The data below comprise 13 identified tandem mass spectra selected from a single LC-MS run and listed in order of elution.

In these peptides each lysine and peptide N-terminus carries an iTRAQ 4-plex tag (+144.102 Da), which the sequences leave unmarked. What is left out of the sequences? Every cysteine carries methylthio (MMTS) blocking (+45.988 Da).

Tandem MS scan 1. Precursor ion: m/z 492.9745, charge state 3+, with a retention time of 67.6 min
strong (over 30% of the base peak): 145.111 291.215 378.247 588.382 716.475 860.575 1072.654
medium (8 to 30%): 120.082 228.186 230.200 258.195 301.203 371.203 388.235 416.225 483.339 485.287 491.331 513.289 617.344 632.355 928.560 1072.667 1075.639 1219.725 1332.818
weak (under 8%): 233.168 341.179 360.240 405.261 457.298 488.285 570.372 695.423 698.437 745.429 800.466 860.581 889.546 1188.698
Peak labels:
mz,ion
291.22,y(1) +K
378.25,y(2) +S
491.33,y(3) +I
588.38,y(4) +P
860.58,y(5) +K
1072.65,y(7) +PD
1219.73,y(8) +F
258.20,b(1) +I
405.26,b(2) +F
617.34,b(4) +PD
889.55,b(5) +K
360.24,y(2)-H2O
570.37,y(4)-H2O
485.29,b(6)-NH3++
230.20,a(1)
483.34,int(KPI)
632.36,int(FPDK)
695.42,int(PDKPI)
120.08,Imm-F
145.11,intact tag
Best hit: IFPDKPISK (confident, 99%)
Calculated monoisotopic mass: 1475.9077 Da; Mass error: -4.1 ppm; Bonds covered: 7 of 8; Species: Acidithiobacillus ferrooxidans; Measured neutral mass: 1475.902 Da; Order taken from the database: P3-D4

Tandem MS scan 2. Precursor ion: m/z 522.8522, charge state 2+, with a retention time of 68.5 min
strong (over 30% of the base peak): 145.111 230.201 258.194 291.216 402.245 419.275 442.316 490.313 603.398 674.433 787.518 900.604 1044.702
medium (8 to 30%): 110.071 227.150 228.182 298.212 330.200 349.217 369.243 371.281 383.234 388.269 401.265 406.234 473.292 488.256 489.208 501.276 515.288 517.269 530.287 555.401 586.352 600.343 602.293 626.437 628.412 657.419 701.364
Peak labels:
mz,ion
291.22,y(1) +K
419.28,y(2) +Q
490.31,y(3) +A
603.40,y(4) +L
674.43,y(5) +A
787.52,y(6) +I
258.19,b(1) +I
371.28,b(2) +I
442.32,b(3) +A
555.40,b(4) +L
626.44,b(5) +A
401.27,y(2)-H2O
402.25,y(2)-NH3
473.29,y(3)-NH3
230.20,a(1)
1044.70,prec
298.21,int(IAL)
145.11,intact tag
Best hit: IIALAQK (confident, 99%)
Calculated monoisotopic mass: 1043.6947 Da; Mass error: -4.6 ppm; Bonds covered: 6 of 6; Measured neutral mass: 1043.690 Da; Order taken from the database: none

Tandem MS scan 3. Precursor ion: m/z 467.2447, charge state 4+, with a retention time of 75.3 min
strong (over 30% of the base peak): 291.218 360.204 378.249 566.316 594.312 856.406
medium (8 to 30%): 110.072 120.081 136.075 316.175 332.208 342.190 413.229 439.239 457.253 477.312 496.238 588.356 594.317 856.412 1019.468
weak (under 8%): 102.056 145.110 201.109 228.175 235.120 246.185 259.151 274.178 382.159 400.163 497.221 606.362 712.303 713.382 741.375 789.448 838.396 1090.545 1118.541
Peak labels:
mz,ion
291.22,y(1) +K
378.25,y(2) +S
477.31,y(3) +V
606.36,y(4) +E
259.15,b(2) +GG
360.20,b(3) +T
457.25,b(4) +P
594.31,b(5) +H
741.38,b(6) +F
856.41,b(7) +D
1019.47,b(8) +Y
1118.54,b(9) +V
588.36,y(4)-H2O
342.19,b(3)-H2O
439.24,b(4)-H2O
838.40,b(7)-H2O
332.21,a(3)
566.32,a(5)
713.38,a(6)
1090.55,a(9)
235.12,int(PH)
400.16,int(HFD)
102.06,Imm-E
110.07,Imm-H
120.08,Imm-F
136.08,Imm-Y
145.11,intact tag
Best hit: GGTPHFDYVAAEVSK (confident, 99%)
Calculated monoisotopic mass: 1864.9563 Da; Mass error: -3.5 ppm; Bonds covered: 12 of 14; Species: Acidithiobacillus ferrooxidans; Measured neutral mass: 1864.950 Da; Order taken from the database: G1-G2

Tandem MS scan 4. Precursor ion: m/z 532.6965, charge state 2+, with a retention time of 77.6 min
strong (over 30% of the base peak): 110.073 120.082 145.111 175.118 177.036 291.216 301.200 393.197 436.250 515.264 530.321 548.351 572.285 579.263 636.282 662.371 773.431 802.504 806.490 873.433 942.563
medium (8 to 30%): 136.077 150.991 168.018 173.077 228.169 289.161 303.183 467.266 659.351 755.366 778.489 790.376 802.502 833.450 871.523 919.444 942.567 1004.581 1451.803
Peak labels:
mz,ion
168.02,y(1) +C
393.20,b(2) +M(ox)T
579.26,b(4) +AD
636.28,b(5) +G
120.08,Imm-F
145.11,intact tag
Best hit: M(ox)TADGFGGC (confident, 99%)
Calculated monoisotopic mass: 1063.3895 Da; Mass error: -10.3 ppm; Bonds covered: 4 of 8; Species: Acidithiobacillus ferrooxidans; Measured neutral mass: 1063.378 Da; Order taken from the database: M1-T2, A3-D4, F6-G8

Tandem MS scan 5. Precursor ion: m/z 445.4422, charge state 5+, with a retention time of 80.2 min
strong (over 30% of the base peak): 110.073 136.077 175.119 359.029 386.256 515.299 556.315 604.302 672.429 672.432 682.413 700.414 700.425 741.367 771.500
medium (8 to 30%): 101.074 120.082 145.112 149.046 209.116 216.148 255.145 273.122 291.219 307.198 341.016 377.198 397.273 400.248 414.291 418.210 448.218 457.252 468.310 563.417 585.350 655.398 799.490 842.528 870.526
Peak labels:
mz,ion
175.12,y(1) +R
448.22,y(4) +ASD
604.30,y(6) +GV
741.37,y(7) +H
414.29,b(2) +LR
307.20,b(4)++ +AQ
700.43,b(5) +S
799.49,b(6) +V
400.25,b(6)++
870.53,b(7) +A
273.12,y(2)-NH3
397.27,b(2)-NH3
468.31,b(3)-NH3
682.41,b(5)-H2O
672.43,a(5)
771.50,a(6)
842.53,a(7)
110.07,Imm-H
136.08,Imm-Y
Best hit: LRAQSVAQYLAHHGVASDR (confident, 99%)
Calculated monoisotopic mass: 2222.1790 Da; Mass error: -2.0 ppm; Bonds covered: 9 of 18; Measured neutral mass: 2222.175 Da; Order taken from the database: L1-R2, A3-Q4, Q8-H12, G14-V15, A16-D18

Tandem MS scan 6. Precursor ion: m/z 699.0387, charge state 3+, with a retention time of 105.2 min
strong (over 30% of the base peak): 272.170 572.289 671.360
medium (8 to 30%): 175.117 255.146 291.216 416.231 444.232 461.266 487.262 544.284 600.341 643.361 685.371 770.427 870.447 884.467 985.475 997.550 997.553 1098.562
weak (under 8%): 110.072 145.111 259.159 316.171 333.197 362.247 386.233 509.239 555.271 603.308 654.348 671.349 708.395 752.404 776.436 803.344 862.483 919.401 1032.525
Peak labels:
mz,ion
175.12,y(1) +R
272.17,y(2) +P
685.37,y(6)
870.45,y(8) +GQ
985.48,y(9) +D
1098.56,y(10) +L
316.17,b(2) +NG
444.23,b(3) +Q
572.29,b(4) +Q
671.36,b(5) +V
770.43,b(6) +V
884.47,b(7) +N
997.55,b(8) +L
255.15,y(2)-NH3
654.35,y(12)-H2O++
555.27,b(4)-NH3
752.40,b(6)-H2O
416.23,a(3)
643.36,a(5)
145.11,intact tag
Best hit: NGQQVVNLLDGQGQLDPR (confident, 99%)
Calculated monoisotopic mass: 2094.0940 Da; Mass error: +0.1 ppm; Bonds covered: 12 of 17; Species: Acidithiobacillus ferrooxidans; Measured neutral mass: 2094.094 Da; Order taken from the database: N1-G2, G11-Q12, G13-D16

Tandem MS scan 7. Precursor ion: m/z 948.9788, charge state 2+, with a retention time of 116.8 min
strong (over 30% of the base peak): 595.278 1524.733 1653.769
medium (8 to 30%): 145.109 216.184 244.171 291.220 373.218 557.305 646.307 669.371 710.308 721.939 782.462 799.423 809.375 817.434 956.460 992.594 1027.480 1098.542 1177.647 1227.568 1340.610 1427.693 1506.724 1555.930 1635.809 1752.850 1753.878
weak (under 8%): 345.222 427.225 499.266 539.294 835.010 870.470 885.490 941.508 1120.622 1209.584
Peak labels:
mz,ion
595.28,y(5)
710.31,y(6) +D
809.38,y(7) +V
956.46,y(8) +F
1027.48,y(9) +A
1098.54,y(10) +A
1227.57,y(11) +E
1427.69,y(13) +SL
1524.73,y(14) +P
1653.77,y(15) +E
373.22,b(2) +VE
557.31,b(4) +PS
799.42,b(6) +LE
870.47,b(7) +A
941.51,b(8) +A
1506.72,y(14)-H2O
539.29,b(4)-H2O
216.18,a(1)
345.22,a(2)
145.11,intact tag
Best hit: VEPSLEAAFVDYGAER (confident, 99%)
Calculated monoisotopic mass: 1895.9387 Da; Mass error: +2.3 ppm; Bonds covered: 11 of 15; Measured neutral mass: 1895.943 Da; Order taken from the database: Y12-R16

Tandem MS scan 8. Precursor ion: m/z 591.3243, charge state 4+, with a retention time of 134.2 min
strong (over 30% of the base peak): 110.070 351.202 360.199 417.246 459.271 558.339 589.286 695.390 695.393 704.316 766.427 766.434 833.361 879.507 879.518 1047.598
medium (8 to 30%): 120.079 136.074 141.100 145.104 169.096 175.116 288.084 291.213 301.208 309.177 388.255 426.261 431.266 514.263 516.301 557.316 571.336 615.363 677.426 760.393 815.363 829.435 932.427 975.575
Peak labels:
mz,ion
175.12,y(1) +R
417.25,y(3) +LE
589.29,y(5) +GD
360.20,b(2) +SQ
459.27,b(3) +V
558.34,b(4) +V
695.39,b(5) +H
766.43,b(6) +A
879.52,b(7) +L
1047.60,b(9) +PA
514.26,y(4)-H2O
815.36,y(7)-NH3
615.36,b(11)-H2O++
431.27,a(3)
169.10,int(PA)
110.07,Imm-H
Best hit: SQVVHALPAISALVENGDLER (confident, 99%)
Calculated monoisotopic mass: 2361.2774 Da; Mass error: -3.9 ppm; Bonds covered: 10 of 20; Species: Acidithiobacillus ferrooxidans; Measured neutral mass: 2361.268 Da; Order taken from the database: S1-Q2, P8-A9, I10-N16, G17-D18, L19-E20

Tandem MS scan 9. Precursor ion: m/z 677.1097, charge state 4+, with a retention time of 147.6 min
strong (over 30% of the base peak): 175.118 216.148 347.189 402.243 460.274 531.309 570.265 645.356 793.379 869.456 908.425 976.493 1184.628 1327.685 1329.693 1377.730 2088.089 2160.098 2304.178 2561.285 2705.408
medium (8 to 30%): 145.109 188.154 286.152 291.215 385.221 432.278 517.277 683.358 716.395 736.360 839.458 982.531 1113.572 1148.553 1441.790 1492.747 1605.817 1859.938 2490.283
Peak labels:
mz,ion
175.12,y(1) +R
402.24,y(3) +VQ
517.28,y(4) +D
793.38,y(6) +EF
908.43,y(7) +D
1377.73,y(11)
1492.75,y(12) +D
1605.82,y(13) +L
2490.28,y(21)
216.15,b(1) +A
347.19,b(2) +M
460.27,b(3) +L
531.31,b(4) +A
645.36,b(5) +N
716.40,b(6) +A
1441.79,b(12)
2304.18,b(19)
286.15,y(2)-NH3
385.22,y(3)-NH3
1148.55,y(9)-NH3
1859.94,y(15)-NH3
188.15,a(1)
432.28,a(3)
145.11,intact tag
Best hit: AMLANALDRLDLVTRDEFDVQR (confident, 99%)
Calculated monoisotopic mass: 2704.4088 Da; Mass error: +0.3 ppm; Bonds covered: 15 of 21; Species: Acidithiobacillus ferrooxidans; Measured neutral mass: 2704.410 Da; Order taken from the database: L7-R9, V13-R15, E17-F18, V20-Q21

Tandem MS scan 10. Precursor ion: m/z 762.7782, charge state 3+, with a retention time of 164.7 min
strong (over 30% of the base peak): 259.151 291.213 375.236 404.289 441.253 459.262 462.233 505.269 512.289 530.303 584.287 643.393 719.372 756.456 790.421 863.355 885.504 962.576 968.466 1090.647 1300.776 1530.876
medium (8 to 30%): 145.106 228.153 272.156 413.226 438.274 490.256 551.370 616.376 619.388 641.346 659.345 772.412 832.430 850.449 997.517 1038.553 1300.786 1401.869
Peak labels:
mz,ion
375.24,y(3) +LSR
490.26,y(4) +D
438.27,y(6)++ +IK
962.58,y(7) +S
1090.65,y(8) +Q
1300.78,y(10) +PI
1530.88,y(12) +ET
259.15,b(1) +N
459.26,b(3) +LS
530.30,b(4) +A
643.39,b(5) +L
885.50,b(7) +LE
441.25,b(3)-H2O
512.29,b(4)-H2O
Best hit: NLSALLETPIQSIKDLSR (confident, 99%)
Calculated monoisotopic mass: 2285.3198 Da; Mass error: -3.1 ppm; Bonds covered: 12 of 17; Species: Acidithiobacillus ferrooxidans; Measured neutral mass: 2285.313 Da; Order taken from the database: L2-S3, P9-I10, I13-K14, L16-R18

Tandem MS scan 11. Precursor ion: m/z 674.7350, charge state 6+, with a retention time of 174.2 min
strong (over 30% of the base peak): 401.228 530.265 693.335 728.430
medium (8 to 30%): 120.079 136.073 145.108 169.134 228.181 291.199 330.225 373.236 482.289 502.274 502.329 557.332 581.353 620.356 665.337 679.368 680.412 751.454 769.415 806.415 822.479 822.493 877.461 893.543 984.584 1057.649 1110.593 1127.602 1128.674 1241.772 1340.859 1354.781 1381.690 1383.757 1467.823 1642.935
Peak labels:
mz,ion
502.33,y(4)
728.43,y(6) +PE
1057.65,y(8) +GK
1128.67,y(9) +A
1241.77,y(10) +L
1340.86,y(11) +V
401.23,b(3) +AGQ
530.27,b(4) +E
693.34,b(5) +Y
806.42,b(6) +L
877.46,b(7) +A
1127.60,b(10)-NH3
373.24,a(3)
502.27,a(4)
665.34,a(5)
330.23,int(GK)
120.08,Imm-F
136.07,Imm-Y
145.11,intact tag
Best hit: AGQEYLAAPVFGRPDAAAAGKLFLVLAGKPELITR (probable, 90%)
Calculated monoisotopic mass: 4042.3097 Da; Mass error: +14.0 ppm; Bonds covered: 11 of 34; Species: Acidithiobacillus ferrooxidans; Measured neutral mass: 4042.366 Da; Order taken from the database: A1-Q3, A8-L24, G28-K29, P30-E31, L32-R35

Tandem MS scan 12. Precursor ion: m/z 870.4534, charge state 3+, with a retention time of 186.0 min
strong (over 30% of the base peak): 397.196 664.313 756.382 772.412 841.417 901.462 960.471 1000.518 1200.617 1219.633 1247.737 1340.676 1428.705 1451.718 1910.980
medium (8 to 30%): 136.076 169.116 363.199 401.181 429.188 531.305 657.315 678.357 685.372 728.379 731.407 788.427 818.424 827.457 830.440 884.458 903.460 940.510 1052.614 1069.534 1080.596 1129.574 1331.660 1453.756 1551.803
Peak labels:
mz,ion
678.36,y(6)
841.42,y(7) +Y
1069.53,y(9) +EV
397.20,b(2) +HD
657.32,b(4) +PY
756.38,b(5) +V
903.46,b(6) +F
960.47,b(7) +G
401.18,y(4)-NH3
136.08,Imm-Y
Best hit: HDPYVFGPVLGDVEVYLFGEGR (probable, 90%)
Calculated monoisotopic mass: 2608.3084 Da; Mass error: +11.5 ppm; Bonds covered: 8 of 21; Species: Acidithiobacillus ferrooxidans; Measured neutral mass: 2608.338 Da; Order taken from the database: H1-D2, P3-Y4, P8-V13, E14-V15, L17-R22

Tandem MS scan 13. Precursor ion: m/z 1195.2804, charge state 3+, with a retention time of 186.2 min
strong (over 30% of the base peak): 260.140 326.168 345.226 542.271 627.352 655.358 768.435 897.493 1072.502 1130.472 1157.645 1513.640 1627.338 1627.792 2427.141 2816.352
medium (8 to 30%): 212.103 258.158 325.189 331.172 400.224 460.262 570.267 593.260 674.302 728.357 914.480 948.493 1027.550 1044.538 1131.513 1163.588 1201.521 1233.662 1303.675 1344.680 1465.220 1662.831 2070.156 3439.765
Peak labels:
mz,ion
345.23,y(3) +AVR
1130.47,y(10)
1201.52,y(11) +A
1513.64,y(14) +PNT
1072.50,y(19)++
2427.14,y(22) +PAD
2816.35,y(25) +EFL
1465.22,y(26)++ +L
1662.83,y(30)++
260.14,b(1) +D
331.17,b(2) +A
542.27,b(4) +PN
655.36,b(5) +L
768.44,b(6) +L
897.49,b(7) +E
1044.54,b(8) +F
1157.65,b(9) +L
914.48,b(15)-NH3++
1027.55,b(17)-NH3++
400.22,a(3)
212.10,int(PN)
325.19,int(PNL)
Best hit: DAPNLLEFLPADRFTILPNTAGCYTAEDAVR (probable, 90%)
Calculated monoisotopic mass: 3582.7609 Da; Mass error: +16.3 ppm; Bonds covered: 13 of 30; Species: Acidithiobacillus ferrooxidans; Measured neutral mass: 3582.819 Da; Order taken from the database: P3-N4, P10-D12, R13-L17, P18-T20, G22-D28, A29-R31

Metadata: Organism of origin: Acidithiobacillus ferrooxidans ATCC 53993. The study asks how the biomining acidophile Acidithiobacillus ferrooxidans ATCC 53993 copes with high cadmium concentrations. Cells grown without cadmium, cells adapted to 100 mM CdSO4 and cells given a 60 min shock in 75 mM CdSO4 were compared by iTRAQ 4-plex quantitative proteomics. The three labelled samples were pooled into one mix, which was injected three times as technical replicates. Conditions of this sample: strain: ATCC 53993; material: cells; itraq mix: control (114), adapted to 100 mM CdSO4 (115), 60 min shock in 75 mM CdSO4 (116). For digestion, trypsin was used. Acquisition instrument: TripleTOF 5600.